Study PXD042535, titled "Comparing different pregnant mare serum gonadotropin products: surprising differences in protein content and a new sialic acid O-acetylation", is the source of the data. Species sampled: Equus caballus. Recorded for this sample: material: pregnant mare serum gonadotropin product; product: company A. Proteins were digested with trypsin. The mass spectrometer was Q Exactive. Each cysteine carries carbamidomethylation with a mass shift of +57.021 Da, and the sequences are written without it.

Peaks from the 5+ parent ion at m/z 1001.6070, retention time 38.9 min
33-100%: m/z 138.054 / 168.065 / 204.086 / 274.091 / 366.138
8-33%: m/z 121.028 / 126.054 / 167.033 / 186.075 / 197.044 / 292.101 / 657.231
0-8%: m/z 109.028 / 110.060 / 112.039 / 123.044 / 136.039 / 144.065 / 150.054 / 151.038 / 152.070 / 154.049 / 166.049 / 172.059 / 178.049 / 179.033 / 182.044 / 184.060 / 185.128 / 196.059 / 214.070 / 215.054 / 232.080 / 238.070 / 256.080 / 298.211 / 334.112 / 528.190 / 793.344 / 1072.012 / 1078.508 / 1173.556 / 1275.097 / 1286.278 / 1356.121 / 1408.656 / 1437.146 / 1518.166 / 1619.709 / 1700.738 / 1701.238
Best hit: no peptide assigned
Observed mass: 5002.999 Da